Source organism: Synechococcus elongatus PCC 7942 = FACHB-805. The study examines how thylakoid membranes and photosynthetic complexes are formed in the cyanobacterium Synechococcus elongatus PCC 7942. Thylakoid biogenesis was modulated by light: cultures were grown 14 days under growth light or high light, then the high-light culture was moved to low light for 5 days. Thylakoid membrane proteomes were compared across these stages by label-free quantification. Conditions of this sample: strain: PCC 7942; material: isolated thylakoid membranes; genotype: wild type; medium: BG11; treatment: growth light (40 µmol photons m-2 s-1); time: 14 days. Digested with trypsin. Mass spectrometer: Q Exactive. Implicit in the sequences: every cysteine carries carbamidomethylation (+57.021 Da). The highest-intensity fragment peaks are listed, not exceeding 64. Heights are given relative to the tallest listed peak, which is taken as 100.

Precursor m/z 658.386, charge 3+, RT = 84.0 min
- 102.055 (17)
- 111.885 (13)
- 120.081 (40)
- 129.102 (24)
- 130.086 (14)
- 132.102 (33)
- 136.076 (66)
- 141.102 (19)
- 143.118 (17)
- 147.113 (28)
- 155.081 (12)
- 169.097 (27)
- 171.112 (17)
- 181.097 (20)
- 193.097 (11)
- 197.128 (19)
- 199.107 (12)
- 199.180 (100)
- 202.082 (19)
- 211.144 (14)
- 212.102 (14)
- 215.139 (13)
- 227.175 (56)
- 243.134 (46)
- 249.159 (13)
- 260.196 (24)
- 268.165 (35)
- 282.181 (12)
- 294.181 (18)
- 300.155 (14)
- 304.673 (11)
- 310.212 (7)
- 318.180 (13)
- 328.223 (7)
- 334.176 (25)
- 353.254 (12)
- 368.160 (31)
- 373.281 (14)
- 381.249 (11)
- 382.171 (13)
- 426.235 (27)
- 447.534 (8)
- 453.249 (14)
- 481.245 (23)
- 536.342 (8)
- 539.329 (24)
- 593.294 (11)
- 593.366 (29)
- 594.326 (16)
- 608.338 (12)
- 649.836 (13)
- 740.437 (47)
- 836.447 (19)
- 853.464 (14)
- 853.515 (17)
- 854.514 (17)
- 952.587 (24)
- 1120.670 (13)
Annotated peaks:
147.113 y1+ +K
260.196 y2+ +L
373.281 y3+ +L
536.342 y4+ +Y
593.366 y5+ +G
740.437 y6+ +F
853.515 y7+ +I
952.587 y8+ +V
1120.670 y10+ +PA
227.175 b2+ +II
129.102 y1-H2O+
130.086 y1-NH3+
608.338 b6-H2O+
836.447 b8-NH3+
199.180 a2+
141.102 internal-PA-CO
143.118 internal-AV-CO
169.097 internal-PA
171.112 internal-AV
181.097 internal-PT-H2O
197.128 internal-TL-H2O
199.107 internal-PT
202.082 internal-SN
212.102 internal-NP
215.139 internal-TL
268.165 internal-PAV
318.180 internal-IFG
334.176 internal-GYL
368.160 internal-FGY
381.249 internal-PAVI
426.235 internal-NPTL
481.245 internal-IFGY
594.326 internal-PTLNPA
120.081 imm F
136.076 imm Y
854.514 y7+ isotope
Ranking:
#1 IISNPTLNPAVIFGYLLK	99%
Formula: C95H153N21O24
Theoretical neutral mass: 1972.1397 Da
Intensity explained: 73%
Bonds covered: 10 of 17
Measured neutral mass: 1972.136 Da
Residues the ladder does not order: S3-N8, P9-A10